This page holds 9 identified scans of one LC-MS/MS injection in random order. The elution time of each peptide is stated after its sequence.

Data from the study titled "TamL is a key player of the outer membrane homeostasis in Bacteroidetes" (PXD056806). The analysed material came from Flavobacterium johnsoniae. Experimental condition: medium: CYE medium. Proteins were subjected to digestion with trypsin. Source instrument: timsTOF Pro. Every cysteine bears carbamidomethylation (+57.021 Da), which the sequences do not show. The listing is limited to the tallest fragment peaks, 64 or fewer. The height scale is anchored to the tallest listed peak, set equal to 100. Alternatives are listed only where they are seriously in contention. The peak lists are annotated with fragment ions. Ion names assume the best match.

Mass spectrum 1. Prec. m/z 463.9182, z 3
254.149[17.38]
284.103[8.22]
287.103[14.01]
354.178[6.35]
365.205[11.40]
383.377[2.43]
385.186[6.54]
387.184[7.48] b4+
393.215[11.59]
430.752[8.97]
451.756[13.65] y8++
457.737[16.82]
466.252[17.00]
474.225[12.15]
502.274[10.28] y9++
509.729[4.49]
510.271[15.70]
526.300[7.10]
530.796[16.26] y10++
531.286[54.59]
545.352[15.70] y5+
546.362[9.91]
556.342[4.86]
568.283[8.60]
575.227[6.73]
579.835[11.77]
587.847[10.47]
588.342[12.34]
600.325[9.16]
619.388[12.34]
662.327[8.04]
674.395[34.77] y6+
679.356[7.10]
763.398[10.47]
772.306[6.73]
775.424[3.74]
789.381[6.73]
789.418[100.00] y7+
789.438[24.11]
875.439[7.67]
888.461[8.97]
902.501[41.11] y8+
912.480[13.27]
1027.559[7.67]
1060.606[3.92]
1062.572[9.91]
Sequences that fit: {"DTIGTIDEGGKRK": 0.99}
RT (min): 13.4

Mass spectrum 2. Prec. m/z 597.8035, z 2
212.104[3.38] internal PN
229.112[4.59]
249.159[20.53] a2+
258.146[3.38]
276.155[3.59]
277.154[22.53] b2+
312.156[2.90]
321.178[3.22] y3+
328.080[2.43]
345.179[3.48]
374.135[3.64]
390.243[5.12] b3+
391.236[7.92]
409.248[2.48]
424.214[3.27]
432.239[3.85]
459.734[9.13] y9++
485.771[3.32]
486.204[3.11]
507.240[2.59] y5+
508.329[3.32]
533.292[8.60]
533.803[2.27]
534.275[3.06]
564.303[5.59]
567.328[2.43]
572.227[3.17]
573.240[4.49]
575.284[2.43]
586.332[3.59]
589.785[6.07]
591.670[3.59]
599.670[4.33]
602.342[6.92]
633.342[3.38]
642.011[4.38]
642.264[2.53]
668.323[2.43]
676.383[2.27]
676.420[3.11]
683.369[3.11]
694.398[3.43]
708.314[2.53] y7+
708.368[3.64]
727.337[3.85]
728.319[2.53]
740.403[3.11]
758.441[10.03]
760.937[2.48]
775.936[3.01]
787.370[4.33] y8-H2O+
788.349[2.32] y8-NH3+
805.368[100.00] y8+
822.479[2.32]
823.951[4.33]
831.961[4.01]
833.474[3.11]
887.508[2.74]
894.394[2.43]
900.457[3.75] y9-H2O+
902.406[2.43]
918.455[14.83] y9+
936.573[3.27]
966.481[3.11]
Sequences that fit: {"YIIPNSDASSK": 0.99}
RT (min): 29.1

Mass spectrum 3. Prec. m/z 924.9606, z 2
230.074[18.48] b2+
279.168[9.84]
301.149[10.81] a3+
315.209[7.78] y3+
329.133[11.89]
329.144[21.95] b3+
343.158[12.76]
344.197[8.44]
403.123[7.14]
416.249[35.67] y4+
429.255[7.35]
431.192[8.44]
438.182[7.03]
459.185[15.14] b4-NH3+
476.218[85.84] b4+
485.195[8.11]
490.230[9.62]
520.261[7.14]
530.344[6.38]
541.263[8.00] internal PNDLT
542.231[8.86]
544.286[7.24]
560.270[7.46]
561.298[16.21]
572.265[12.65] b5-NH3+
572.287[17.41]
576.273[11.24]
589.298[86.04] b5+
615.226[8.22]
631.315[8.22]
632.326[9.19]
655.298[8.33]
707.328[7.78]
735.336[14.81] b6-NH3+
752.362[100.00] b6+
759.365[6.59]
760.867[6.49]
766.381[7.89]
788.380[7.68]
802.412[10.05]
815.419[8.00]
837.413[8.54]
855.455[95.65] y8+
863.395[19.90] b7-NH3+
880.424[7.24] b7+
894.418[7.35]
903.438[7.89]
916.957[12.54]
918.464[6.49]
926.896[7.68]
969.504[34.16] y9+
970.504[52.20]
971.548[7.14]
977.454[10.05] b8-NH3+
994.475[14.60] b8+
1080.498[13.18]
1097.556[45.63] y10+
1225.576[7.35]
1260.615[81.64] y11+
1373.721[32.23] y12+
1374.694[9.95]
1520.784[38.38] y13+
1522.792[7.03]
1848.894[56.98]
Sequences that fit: {"DNVFLYQNPNDLTAPK": 0.99}
RT (min): 65.5

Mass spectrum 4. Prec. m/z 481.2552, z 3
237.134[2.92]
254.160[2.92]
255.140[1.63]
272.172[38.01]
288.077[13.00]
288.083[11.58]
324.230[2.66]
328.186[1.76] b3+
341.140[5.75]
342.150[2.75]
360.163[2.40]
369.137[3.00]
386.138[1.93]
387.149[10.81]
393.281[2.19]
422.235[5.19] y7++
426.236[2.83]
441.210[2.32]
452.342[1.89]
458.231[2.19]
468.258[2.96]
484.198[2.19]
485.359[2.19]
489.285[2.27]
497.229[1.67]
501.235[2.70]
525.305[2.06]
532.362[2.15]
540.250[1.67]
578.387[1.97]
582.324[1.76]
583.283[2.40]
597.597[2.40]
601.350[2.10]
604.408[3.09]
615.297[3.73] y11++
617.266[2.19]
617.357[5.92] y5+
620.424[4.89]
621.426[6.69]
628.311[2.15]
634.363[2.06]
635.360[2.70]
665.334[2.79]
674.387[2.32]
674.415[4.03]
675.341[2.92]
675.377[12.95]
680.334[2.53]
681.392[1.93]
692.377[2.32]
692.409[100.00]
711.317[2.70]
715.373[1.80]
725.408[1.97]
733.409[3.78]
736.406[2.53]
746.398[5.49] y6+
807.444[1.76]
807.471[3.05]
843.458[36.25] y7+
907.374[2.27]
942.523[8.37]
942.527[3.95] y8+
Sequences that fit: {"IVDGDVPENLKDK": 0.99}
RT (min): 29.0

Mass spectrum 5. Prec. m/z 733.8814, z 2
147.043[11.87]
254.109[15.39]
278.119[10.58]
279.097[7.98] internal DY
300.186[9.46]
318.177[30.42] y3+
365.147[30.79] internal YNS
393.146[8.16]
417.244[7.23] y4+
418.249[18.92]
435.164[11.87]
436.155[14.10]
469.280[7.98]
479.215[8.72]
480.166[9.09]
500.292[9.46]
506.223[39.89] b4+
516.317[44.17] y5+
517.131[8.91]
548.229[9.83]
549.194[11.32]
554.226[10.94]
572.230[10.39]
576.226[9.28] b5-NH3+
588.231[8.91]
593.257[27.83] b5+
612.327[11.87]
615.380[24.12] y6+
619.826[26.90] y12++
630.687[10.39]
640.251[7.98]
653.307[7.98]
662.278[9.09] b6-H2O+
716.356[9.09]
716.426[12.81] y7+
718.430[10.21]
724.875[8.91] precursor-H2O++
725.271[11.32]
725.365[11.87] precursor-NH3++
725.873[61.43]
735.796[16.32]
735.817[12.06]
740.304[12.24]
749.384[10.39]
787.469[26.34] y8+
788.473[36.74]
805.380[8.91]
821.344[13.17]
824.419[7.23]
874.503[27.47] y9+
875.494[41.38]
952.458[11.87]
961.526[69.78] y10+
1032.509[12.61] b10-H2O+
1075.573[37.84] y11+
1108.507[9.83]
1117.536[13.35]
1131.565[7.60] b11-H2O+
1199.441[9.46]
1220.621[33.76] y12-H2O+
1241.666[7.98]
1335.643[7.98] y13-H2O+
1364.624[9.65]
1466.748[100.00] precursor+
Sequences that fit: {"LDYNSSATVVVGNK": 0.99}
RT (min): 40.4

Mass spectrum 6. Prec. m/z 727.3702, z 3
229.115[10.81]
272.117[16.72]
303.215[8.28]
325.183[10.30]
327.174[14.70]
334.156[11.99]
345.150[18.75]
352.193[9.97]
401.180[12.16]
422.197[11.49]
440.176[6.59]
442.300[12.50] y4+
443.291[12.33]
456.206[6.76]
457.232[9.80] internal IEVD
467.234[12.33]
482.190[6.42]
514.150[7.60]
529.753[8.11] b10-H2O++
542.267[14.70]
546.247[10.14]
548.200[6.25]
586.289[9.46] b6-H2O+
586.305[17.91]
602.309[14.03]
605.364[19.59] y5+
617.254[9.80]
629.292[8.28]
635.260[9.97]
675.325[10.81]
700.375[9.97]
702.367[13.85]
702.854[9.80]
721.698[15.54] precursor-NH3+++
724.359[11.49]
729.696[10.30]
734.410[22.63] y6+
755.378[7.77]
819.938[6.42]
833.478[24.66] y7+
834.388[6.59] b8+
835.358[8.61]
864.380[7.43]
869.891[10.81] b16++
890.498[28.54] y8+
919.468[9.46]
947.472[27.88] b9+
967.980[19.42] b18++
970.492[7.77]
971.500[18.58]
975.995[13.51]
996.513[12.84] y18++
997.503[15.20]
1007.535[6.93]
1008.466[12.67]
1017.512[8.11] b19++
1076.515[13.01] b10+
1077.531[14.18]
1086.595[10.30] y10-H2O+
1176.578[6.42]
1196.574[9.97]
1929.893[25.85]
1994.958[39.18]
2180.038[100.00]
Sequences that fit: {"STADTKETIEVDGVEYPVVK": 0.99}
RT (min): 58.1

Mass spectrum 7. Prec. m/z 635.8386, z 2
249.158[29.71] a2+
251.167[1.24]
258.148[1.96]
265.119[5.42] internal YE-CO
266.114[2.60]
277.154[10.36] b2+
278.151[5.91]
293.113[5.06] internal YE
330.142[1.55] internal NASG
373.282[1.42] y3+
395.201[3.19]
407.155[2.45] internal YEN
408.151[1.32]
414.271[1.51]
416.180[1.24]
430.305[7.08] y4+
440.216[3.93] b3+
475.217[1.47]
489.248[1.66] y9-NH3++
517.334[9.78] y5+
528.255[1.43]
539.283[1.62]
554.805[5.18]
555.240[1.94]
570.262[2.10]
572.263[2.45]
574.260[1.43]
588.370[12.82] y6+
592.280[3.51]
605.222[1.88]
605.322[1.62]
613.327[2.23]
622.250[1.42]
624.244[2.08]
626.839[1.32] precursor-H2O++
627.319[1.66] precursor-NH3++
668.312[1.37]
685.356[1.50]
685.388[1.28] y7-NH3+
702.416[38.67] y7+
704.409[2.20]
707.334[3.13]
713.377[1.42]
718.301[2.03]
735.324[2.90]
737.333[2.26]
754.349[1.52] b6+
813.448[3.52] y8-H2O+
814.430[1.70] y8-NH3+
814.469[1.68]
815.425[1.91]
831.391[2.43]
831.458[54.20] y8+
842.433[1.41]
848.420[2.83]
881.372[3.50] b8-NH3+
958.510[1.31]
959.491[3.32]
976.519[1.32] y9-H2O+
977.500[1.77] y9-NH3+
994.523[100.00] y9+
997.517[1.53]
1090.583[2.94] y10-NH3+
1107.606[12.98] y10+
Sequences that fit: {"YLYENASGLLK": 0.99}
RT (min): 59.4

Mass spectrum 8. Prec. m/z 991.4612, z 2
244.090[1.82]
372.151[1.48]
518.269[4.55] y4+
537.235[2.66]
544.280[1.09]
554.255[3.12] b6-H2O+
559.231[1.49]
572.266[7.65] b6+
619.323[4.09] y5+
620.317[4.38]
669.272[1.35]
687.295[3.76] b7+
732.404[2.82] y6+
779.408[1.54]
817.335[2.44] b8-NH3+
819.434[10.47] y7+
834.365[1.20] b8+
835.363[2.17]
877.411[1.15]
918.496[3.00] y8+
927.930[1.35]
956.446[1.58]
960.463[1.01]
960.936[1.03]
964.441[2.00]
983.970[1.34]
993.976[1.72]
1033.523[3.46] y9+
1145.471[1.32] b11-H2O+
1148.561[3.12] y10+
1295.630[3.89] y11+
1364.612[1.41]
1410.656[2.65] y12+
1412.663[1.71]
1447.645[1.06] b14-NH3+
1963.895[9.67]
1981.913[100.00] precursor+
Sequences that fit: {"AGTNEVDFDDVSITQNTR": 0.99}
RT (min): 57.1

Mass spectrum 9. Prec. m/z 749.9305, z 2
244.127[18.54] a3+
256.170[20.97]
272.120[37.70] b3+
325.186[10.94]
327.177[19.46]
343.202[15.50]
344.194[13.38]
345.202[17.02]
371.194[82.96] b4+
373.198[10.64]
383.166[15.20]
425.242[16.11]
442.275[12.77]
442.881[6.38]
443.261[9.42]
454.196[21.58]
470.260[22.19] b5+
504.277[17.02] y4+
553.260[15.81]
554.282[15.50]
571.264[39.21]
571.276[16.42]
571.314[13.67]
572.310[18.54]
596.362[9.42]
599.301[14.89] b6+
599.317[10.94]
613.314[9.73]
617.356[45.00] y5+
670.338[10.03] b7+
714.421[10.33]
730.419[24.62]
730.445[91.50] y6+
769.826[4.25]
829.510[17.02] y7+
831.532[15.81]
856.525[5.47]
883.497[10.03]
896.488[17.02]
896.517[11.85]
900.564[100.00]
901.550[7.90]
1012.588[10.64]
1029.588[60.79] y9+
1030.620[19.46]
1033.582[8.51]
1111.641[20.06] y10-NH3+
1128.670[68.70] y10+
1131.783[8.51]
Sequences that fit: {"VGDVVEAVILTLDR": 0.99}
RT (min): 83.0